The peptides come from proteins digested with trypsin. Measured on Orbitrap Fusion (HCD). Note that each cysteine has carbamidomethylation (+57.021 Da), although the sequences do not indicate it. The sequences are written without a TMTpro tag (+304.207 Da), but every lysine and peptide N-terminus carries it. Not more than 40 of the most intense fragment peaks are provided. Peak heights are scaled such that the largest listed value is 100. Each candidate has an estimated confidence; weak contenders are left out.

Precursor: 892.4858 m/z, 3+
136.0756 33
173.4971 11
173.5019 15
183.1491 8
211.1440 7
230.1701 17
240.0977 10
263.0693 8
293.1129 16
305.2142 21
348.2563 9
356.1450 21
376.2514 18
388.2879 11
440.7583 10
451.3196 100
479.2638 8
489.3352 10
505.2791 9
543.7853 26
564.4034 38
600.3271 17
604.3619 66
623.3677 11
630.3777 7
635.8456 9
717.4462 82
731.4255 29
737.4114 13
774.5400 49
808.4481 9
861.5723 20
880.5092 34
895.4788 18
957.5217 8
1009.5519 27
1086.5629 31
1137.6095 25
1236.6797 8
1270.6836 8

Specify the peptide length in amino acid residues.
Its length is 19 residues.

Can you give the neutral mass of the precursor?
2674.436 Da. Working: subtract the proton mass 1.00728 from the m/z, then multiply by 3.

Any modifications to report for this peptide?
Yes; oxidation on M13.

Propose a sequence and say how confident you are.
AIDIYEQVGTSAM[Oxidation]DSPLLK
How sure: 0.99
Close rivals: none found

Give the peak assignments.
136.0756 -> imm. Y, 183.1491 -> PL-CO internal, 211.1440 -> PL internal, 263.0693 -> M[Oxidation]D internal, 293.1129 -> YE internal, 305.2142 -> tag ion, 348.2563 -> a1+, 376.2514 -> b1+, 451.3196 -> y1+, 489.3352 -> b2+, 564.4034 -> y2+, 604.3619 -> b3+, 717.4462 -> b4+, 774.5400 -> y4+, 861.5723 -> y5+, 880.5092 -> b5+, 1009.5519 -> b6+, 1137.6095 -> b7+, 1236.6797 -> b8+

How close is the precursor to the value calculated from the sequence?
Using the theoretical m/z of 892.4868, one obtains an error of -1.1 ppm.

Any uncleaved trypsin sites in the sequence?
Zero missed sites.